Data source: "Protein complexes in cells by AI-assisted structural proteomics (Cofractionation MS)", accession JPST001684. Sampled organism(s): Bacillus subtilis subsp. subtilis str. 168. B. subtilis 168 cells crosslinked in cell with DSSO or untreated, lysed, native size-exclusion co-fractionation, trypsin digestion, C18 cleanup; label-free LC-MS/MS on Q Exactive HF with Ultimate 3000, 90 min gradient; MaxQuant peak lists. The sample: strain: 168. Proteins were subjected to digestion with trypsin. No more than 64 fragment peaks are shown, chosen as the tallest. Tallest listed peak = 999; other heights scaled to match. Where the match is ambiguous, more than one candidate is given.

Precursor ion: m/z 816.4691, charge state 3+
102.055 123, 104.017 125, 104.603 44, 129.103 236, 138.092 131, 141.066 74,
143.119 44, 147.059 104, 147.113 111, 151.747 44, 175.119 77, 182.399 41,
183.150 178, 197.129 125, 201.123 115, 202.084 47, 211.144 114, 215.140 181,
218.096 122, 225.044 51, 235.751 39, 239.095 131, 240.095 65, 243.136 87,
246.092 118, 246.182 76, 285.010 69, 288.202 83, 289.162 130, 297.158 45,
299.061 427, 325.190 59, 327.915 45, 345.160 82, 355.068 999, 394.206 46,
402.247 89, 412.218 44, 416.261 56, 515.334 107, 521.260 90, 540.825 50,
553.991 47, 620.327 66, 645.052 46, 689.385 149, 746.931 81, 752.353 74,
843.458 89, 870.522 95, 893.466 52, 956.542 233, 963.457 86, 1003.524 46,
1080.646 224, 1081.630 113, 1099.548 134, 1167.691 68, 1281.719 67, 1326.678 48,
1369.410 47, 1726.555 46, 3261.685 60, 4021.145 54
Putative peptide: AKNSIESLLPLNSPIQNILINR
Confidence: 90%
Mods: none
Elemental formula: C108H187N31O33
Share of listed intensity explained: 24%
Cleavages seen: 10 of 21
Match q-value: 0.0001
From protein: Heptaprenyl diphosphate synthase component 1 (hepS, P31112)
Protein positions: 213-234
Species: Bacillus subtilis
Precursor neutral mass: 2446.385 Da
Assigned peaks: 102.055 = Imm-E | 175.119 = y1 | 289.162 = y2 | 297.158 = b3-NH3 | 325.190 = internal PLN | 402.247 = y3 | 412.218 = internal PLNS | 515.334 = y4 | 540.825 = y9++ | 689.385 = y12-NH3++ | 843.458 = b8 | 870.522 = y7 | 956.542 = b9 | 1080.646 = y9 | 1167.691 = y10 | 1281.719 = y11